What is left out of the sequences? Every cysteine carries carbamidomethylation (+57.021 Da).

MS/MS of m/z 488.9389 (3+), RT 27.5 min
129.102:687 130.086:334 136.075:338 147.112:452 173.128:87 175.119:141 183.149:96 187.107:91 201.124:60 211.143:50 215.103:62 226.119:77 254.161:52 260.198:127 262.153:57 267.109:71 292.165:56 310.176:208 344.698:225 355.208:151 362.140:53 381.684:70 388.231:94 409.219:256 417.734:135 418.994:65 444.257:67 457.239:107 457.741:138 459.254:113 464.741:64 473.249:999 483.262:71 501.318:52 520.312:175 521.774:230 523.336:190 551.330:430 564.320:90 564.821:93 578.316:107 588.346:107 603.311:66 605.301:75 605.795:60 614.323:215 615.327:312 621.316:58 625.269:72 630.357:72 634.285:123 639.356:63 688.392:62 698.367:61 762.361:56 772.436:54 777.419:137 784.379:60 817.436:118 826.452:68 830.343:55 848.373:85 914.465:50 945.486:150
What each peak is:
147.11	y1
310.18	y2
520.31	y4
777.42	y6
914.47	y7
457.74	y7 2+
254.16	b2
355.21	b3
551.33	b5
688.39	b6
344.70	b6 2+
817.44	b7
409.22	b7 2+
945.49	b8
473.25	b8 2+
521.77	b9 2+
578.32	b10 2+
129.10	y1-H2O
130.09	y1-NH3
292.17	y2-H2O
464.74	b8-NH3 2+
523.34	a5
483.26	p-NH3 3+
183.15	PL-CO internal
211.14	PL internal
226.12	QP internal
267.11	HE internal
136.08	Y immonium
Rank 1: RPTPVHEQPLYK
Confidence: 99%
Alternatives: none in contention
Modified residues: none
Precursor mass error: +4.3 ppm
Intensity explained: 65%
Protein: Large ribosomal subunit protein mL37 (MRPL37, A0A6J2DZL5)
Position in protein: 89-100
Precursor neutral mass: 1463.795 Da

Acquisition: Biological source: Zalophus californianus. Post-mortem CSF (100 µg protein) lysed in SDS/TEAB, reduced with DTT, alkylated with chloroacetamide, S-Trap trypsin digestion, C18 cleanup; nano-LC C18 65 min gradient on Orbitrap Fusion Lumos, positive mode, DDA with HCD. The sample: material: cerebrospinal fluid; setting: stranded animals in rehabilitation, collected post-mortem. Digested with trypsin. MS used: Orbitrap Fusion Lumos.